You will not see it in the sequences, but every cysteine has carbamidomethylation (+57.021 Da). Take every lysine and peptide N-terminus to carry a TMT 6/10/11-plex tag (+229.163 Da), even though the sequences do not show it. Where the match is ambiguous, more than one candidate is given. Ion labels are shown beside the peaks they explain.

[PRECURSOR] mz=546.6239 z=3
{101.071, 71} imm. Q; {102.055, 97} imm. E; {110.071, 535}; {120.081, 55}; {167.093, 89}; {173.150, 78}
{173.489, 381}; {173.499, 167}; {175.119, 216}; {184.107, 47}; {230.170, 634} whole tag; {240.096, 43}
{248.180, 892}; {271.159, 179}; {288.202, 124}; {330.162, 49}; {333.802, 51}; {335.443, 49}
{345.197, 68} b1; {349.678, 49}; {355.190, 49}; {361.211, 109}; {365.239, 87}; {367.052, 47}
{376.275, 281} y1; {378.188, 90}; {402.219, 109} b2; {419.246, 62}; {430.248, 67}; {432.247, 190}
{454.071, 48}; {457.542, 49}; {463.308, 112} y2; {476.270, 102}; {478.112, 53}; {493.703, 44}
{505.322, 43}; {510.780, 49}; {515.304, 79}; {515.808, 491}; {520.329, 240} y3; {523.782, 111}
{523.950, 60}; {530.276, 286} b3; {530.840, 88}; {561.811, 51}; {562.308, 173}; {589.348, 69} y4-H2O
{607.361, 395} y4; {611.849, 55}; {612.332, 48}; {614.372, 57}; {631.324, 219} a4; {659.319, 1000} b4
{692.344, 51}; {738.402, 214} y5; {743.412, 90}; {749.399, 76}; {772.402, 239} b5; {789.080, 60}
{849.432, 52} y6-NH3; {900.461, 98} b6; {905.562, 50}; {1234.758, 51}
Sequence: N[Deamidated]GQEIQMSGSK
Est. probability: 99%
Alternative assignments: -
Modifications: deamidation on N1
Molecular formula: C62[13C]8H118N16[15N]2O24S
Theoretical neutral mass: 1636.8496 Da
Share of listed intensity explained: 42%
Backbone bonds with an ion: 10 of 10
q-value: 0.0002
Observed mass: 1636.850 Da

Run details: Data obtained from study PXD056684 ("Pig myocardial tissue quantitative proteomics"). The sample originates from Sus scrofa domesticus. Recorded for this sample: strain: Large White; material: myocardial tissue. Protein digestion was performed with trypsin. Fragmentation: HCD; instrument: Orbitrap Fusion.